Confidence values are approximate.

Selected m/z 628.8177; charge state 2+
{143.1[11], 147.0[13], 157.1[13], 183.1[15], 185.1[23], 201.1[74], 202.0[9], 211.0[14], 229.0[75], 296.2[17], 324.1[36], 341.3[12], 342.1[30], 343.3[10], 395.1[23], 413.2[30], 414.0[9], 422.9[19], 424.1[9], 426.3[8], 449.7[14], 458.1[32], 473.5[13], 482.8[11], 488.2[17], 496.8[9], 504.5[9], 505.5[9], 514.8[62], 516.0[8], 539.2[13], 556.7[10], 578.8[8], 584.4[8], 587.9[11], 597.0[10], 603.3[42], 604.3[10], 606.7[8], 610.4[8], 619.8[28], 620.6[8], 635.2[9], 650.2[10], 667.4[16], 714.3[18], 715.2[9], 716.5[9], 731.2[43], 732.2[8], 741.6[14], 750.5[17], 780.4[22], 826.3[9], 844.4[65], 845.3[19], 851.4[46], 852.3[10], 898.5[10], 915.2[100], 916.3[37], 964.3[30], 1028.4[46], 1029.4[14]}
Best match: EVIALQDM(ox)GHK (prob. 0.99)
Elemental formula: C53H89N15O18S; Calculated monoisotopic mass: 1255.6231 Da; Error: -1.8 ppm; Explained intensity: 61%; Backbone bonds with an ion: 7 of 10; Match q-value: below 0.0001; From protein: Iron-only hydrogenase maturation rSAM protein HydG (hydG, D6GSQ0); Position in protein: 127-137
Annotation: 147.0 = y1+, 488.2 = y4+, 603.3 = y5+, 731.2 = y6+, 844.4 = y7+, 422.9 = y7++, 915.2 = y8+, 458.1 = y8++, 1028.4 = y9+, 514.8 = y9++, 229.0 = b2+, 342.1 = b3+, 413.2 = b4+, 826.3 = y7-H2O+, 211.0 = b2-H2O+, 324.1 = b3-H2O+, 395.1 = b4-H2O+, 201.1 = a2+, 619.8 = parent-H2O++, 620.6 = parent-NH3++, 414.0 = b4+ iso1, 604.3 = y5+ iso1, 732.2 = y6+ iso1, 845.3 = y7+ iso1, 1029.4 = y9+ iso1

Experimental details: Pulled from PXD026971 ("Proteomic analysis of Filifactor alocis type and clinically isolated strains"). The specimen is from Filifactor alocis. Recorded for this sample: material: cells; medium: fastidious anaerobe agar; time: 3 days; extract: tryptic digest (PreOmics iST). Peptides were produced with trypsin as the protease. MS2 spectra: HCD, acquired on Orbitrap Fusion. Fragments were measured at unit resolution, so match them within 0.5 m/z.